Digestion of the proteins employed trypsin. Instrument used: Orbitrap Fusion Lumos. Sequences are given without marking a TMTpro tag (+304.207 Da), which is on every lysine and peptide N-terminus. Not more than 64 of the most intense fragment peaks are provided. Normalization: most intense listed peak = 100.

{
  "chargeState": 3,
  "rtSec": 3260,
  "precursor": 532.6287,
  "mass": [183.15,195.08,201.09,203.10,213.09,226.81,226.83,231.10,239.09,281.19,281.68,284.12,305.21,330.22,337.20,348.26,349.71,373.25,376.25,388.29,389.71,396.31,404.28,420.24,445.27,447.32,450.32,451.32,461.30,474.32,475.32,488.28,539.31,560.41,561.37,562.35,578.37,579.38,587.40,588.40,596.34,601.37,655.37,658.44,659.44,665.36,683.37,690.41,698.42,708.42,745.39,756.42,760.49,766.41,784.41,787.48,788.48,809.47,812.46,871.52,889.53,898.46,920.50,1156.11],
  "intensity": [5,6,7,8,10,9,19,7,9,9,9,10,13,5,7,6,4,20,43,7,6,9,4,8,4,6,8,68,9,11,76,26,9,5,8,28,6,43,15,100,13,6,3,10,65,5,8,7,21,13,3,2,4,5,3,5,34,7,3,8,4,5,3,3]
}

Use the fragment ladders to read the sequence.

The precursor at m/z 532.6287, charge 3+, has a neutral mass of 1594.864 Da.

Here is the y series, read from the C-terminus and starting from water plus a proton (19.018):
y 373.25: +354.23 = a gap that this step does not resolve
y 488.28: +115.03 = perhaps D
y 601.37: +113.09 = L/I
y 698.42: +97.05 = P
y 812.46: +114.04 = N
Subtracting the last y ion from MH+: 783.41 = a gap that this step does not resolve

b ions: N-terminus first, starting mass one proton (1.007):
b1 376.25: +375.24 = A with the terminal +304.21
b2 539.31: +163.06 = Y
b3 596.34: +57.03 = G
b4 683.37: +87.03 = S
b5 784.41: +101.04 = T
b6 898.46: +114.05 = N

Partial sequence: AYGSTNPL[115.03][354.23]. Each L may be isoleucine.

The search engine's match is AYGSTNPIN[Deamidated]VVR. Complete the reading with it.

Gap 115.03 -> N[Deamidated] (115.027)
Gap 354.23 -> VVR (354.238)
Its calculated mass is 1594.864 Da, and the precursor gives 1594.864.

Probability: 0.99
Peaks accounted for: 305.21 whole tag, 348.26 a1, 349.71 y6++, 373.25 y3, 376.25 b1, 488.28 y4, 539.31 b2, 596.34 b3, 601.37 y5, 655.37 a4, 665.36 b4-H2O, 683.37 b4, 698.42 y6, 756.42 a5, 766.41 b5-H2O, 784.41 b5, 812.46 y7, 898.46 b6